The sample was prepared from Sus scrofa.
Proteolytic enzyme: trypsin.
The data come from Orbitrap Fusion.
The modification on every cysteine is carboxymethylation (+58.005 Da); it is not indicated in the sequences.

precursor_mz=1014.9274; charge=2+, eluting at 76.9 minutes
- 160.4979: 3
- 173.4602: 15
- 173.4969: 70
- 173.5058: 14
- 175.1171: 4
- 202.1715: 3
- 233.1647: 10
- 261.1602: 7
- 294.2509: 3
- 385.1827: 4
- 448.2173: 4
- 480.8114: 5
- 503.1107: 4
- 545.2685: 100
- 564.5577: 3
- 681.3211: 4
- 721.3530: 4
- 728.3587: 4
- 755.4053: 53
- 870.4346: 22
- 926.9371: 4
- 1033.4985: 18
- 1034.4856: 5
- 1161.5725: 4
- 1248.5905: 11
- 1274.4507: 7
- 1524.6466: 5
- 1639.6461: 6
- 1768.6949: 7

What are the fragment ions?
175.12 → y1 +R
448.22 → y4 +GSE
545.27 → y5 +P
755.41 → y7 +PI
870.43 → y8 +D
1033.50 → y9 +Y
1161.57 → y10 +Q
1248.59 → y11 +S
1524.65 → y13 +DC
1639.65 → y14 +D
1768.69 → y15 +E
261.16 → b2 +IF
1274.45 → b10
233.16 → a2

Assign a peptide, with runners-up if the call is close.
* IFEDDCSQYDPIPGSER: 99%

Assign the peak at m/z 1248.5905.
The ion y11 gives the peak at m/z 1248.5905; it corresponds to the last 11 residues (SQYDPIPGSER), charge 1+.

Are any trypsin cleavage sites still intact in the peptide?
None present.

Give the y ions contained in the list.
y1, y4, y5, y7, y8, y9, y10, y11, y13, y14 and y15.

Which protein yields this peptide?
Complement C8 alpha chain (C8A, A0A8D1NI53), residues 138 to 154 (other genes whose proteins hold it: 2).